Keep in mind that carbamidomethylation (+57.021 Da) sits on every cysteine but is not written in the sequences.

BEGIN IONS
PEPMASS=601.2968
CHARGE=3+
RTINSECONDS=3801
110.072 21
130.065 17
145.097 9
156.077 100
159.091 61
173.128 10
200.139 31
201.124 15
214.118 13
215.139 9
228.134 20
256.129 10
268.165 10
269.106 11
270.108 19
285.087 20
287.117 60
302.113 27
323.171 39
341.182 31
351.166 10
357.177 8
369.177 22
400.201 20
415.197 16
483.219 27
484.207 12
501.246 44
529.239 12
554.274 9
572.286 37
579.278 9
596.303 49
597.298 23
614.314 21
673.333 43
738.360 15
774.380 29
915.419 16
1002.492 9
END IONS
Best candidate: EGTVNIWDLTTATLMH
Certainty: 0.99
Formula: C79H124N20O26S
Monoisotopic mass: 1800.8716 Da
Error: -1.7 ppm
Matched intensity: 79%
Bonds covered: 10 of 15
Species: Homo sapiens
Precursor neutral mass: 1800.869 Da
Order not shown by the fragments: E1-I6
Peak annotations: y1 (156.077); y2 (287.117); y3 (400.201); y4 (501.246); y5 (572.286); y6 (673.333); y7 (774.380); y9 (1002.492); b6 (614.314); b8 (915.419); y2-H2O (269.106); y5-H2O (554.274); b3-H2O (270.108); b4-H2O (369.177); b5-H2O (483.219); b5-NH3 (484.207); b6-H2O (596.303); int(TV-CO) (173.128); int(NI-CO) (200.139); int(TV) (201.124); int(VN) (214.118); int(LT) (215.139); int(NI) (228.134); int(WD) (302.113); int(IWD) (415.197); int(NIWD) (529.239); immonium H (110.072); immonium W (159.091)

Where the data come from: organism=Homo sapiens. The fragmentation method was HCD.